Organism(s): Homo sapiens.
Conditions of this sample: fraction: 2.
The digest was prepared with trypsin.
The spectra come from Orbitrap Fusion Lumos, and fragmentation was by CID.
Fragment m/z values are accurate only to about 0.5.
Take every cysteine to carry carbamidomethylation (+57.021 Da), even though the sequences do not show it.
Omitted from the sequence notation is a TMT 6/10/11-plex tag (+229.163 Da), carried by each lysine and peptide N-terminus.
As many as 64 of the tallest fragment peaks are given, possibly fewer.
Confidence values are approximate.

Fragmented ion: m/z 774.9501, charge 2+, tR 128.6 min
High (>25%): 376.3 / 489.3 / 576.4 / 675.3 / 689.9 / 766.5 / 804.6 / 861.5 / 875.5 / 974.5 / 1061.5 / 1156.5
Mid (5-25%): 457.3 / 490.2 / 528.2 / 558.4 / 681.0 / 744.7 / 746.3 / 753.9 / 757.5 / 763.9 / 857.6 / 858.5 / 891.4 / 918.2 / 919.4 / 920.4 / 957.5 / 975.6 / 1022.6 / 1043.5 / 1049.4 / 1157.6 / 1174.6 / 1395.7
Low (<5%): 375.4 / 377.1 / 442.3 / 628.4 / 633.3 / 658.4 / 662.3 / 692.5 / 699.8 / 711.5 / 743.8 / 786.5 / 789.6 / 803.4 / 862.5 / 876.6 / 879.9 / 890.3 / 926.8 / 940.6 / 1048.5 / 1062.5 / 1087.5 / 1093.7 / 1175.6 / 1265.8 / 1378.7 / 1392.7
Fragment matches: [(375.4, "y3 +VTR"), (692.5, "y6 +VFA"), (744.7, "b5"), (857.6, "b6 +I"), (1174.6, "b9 +VFA"), (576.4, "y5-NH3"), (675.3, "y6-NH3"), (858.5, "b6 13C"), (1175.6, "b9 13C")]
Best match: SALENIVFAVTR [90%]
Theoretical neutral mass: 1547.8874 Da; Error: -1.2 ppm; Intensity explained: 13%; Bond coverage: 3 of 11; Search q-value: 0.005; Protein's organism: Homo sapiens; Observed mass: 1547.886 Da; Order not shown by the fragments: S1-N5, V7-A9, V10-R12